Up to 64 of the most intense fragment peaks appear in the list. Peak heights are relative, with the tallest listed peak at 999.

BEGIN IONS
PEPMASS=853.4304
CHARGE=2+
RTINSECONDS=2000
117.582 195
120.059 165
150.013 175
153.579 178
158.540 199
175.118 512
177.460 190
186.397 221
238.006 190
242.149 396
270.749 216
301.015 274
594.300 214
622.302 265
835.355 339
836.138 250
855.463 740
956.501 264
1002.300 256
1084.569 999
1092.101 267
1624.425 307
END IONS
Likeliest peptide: LQADGHGATPNVAAVER
Probability: 90%
Mods: none
Elemental formula: C71H116N24O25
Calculated mass: 1704.8543 Da
Mass error: -4.7 ppm
Cleavages seen: 4 of 16
Protein match: DNA repair protein RecN (recN, A0A0K2GA97)
Location: 236-252
Species: Nitrospira moscoviensis
Peaks accounted for: 175.118 is y1, 242.149 is b2, 855.463 is y8, 1084.569 is y11

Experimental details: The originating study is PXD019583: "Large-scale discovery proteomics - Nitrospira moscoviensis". Organism of origin: Nitrospira moscoviensis. Deep discovery proteomics of the nitrite-oxidizing bacterium Nitrospira moscoviensis grown on nitrite in a membrane bioreactor, to confirm expression of a genome-scale metabolic model. A soluble/whole-cell protein digest was split into 8 high pH reversed-phase fractions, and a membrane protein fraction was digested with five protease schemes; each was injected in duplicate. Conditions of this sample: run type: fraction series; strain: M-1; genome: NZ_CP011801.1; material: cells; medium: NOB mineral salts medium with nitrite; setting: membrane bioreactor, steady state; extract: soluble protein fraction, high pH reversed-phase fractionated; fraction: high pH fraction 2. Protease: trypsin. MS used: Q Exactive.